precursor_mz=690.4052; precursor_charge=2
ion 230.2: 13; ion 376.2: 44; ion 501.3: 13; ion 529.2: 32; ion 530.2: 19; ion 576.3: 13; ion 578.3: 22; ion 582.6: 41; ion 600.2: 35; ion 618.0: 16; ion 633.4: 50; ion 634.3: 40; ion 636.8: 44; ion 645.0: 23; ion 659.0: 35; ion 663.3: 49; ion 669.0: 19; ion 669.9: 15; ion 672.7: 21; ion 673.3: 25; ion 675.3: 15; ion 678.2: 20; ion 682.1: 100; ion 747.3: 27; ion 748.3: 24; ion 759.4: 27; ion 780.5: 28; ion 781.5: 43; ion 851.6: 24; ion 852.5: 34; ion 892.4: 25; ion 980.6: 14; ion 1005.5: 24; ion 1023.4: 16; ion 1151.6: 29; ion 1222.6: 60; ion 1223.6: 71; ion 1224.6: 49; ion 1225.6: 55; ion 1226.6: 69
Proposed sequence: [TMT6plex]-GNQAFGSLK[TMT6plex]
Posterior probability: 99%
Next best: -
PTMs: a TMT 6/10/11-plex tag on the N-terminus and a TMT 6/10/11-plex tag on K9 | Elemental formula: C56[13C]8H104N14[15N]2O17 | Monoisotopic mass: 1378.7974 Da | Precursor mass error: -1.2 ppm | Explained intensity: 20% | Bonds covered: 5 of 8 | Protein match: Sciellin (Scel, Q9EQG3) | Stretches of unproven order: G1-Q3, S7-L8
Annotated peaks:
ion 230.2: 13 unassigned; ion 376.2: 44 y1; ion 501.3: 13 a3; ion 529.2: 32 b3; ion 530.2: 19 unassigned; ion 576.3: 13 y3; ion 578.3: 22 unassigned; ion 582.6: 41 unassigned; ion 600.2: 35 b4; ion 618.0: 16 unassigned; ion 633.4: 50 y4; ion 634.3: 40 unassigned; ion 636.8: 44 unassigned; ion 645.0: 23 unassigned; ion 659.0: 35 unassigned; ion 663.3: 49 unassigned; ion 669.0: 19 unassigned; ion 669.9: 15 unassigned; ion 672.7: 21 unassigned; ion 673.3: 25 unassigned; ion 675.3: 15 unassigned; ion 678.2: 20 unassigned; ion 682.1: 100 unassigned; ion 747.3: 27 b5; ion 748.3: 24 unassigned; ion 759.4: 27 unassigned; ion 780.5: 28 y5; ion 781.5: 43 unassigned; ion 851.6: 24 y6; ion 852.5: 34 unassigned; ion 892.4: 25 unassigned; ion 980.6: 14 unassigned; ion 1005.5: 24 unassigned; ion 1023.4: 16 unassigned; ion 1151.6: 29 unassigned; ion 1222.6: 60 unassigned; ion 1223.6: 71 unassigned; ion 1224.6: 49 unassigned; ion 1225.6: 55 unassigned; ion 1226.6: 69 unassigned

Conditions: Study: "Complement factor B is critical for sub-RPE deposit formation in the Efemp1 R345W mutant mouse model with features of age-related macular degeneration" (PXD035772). Source species: Mus musculus. Protease used: trypsin. The mass spectrometer used was Orbitrap Fusion Lumos, with CID as the fragmentation method. Fragment tolerance: 0.5 m/z.